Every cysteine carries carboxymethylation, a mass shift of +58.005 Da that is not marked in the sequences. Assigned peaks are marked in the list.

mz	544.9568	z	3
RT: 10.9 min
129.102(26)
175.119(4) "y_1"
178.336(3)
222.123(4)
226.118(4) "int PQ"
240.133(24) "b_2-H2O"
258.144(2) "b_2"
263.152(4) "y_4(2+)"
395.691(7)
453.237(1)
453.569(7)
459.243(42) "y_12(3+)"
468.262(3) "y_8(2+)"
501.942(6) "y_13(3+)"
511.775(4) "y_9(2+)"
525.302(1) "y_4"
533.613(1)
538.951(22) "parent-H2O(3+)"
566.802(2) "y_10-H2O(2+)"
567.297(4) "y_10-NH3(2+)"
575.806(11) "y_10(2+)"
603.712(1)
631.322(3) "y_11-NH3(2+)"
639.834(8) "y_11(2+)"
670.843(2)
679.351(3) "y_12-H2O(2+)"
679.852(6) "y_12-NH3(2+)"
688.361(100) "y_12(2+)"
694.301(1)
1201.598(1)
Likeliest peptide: EKPQQSPAIEHGRR - 99%
Modifications: none
Molecular formula: C68H113N25O22
Precursor mass error: -0.4 ppm
Share of listed intensity explained: 82%
Backbone bonds with an ion: 8 of 13
Organism: Homo sapiens
Precursor neutral mass: 1631.849 Da
Order not fixed by the main ion series: P7-E10, H11-R13

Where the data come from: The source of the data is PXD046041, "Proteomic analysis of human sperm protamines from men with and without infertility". In terms of species, the sample is from Homo sapiens. Sample details: material: sperm; extract: acid-extracted protamines, gel bands of protamine 1 and 2. enzyme=trypsin. Instrument for these spectra: Orbitrap Fusion Lumos.